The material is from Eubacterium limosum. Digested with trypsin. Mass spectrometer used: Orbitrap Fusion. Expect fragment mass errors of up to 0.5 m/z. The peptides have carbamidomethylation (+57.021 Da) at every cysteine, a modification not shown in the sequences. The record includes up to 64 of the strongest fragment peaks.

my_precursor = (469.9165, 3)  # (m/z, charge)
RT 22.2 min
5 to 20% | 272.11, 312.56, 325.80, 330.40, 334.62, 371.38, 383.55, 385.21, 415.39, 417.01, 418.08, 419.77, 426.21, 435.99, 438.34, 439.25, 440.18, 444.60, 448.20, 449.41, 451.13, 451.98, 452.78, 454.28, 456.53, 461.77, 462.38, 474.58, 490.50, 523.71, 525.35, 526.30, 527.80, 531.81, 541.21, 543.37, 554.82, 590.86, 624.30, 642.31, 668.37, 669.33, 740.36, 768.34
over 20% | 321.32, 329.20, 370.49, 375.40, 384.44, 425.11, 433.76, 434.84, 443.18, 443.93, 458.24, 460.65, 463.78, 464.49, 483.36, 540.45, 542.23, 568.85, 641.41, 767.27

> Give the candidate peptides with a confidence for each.
1. THDGGTVVVVNGPR, probability 99%

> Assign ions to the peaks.
  443.18 y4
  433.76 b9++
  540.45 b11++
  384.44 b8++
  483.36 b10++
  542.23 y5
  767.27 b8
  329.20 y3
  641.41 y6
  370.49 y7++
  321.32 y6++
  568.85 b12++
  668.37 b7
  768.34 b8 M+1
  543.37 y5 M+1
  272.11 y2
  624.30 y6-NH3
  334.62 b7++
  642.31 y6 M+1
  527.80 y11++
  740.36 y7

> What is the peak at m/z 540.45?
The ion b11++ accounts for m/z 540.45: the first 11 residues (THDGGTVVVVN), charge 2+.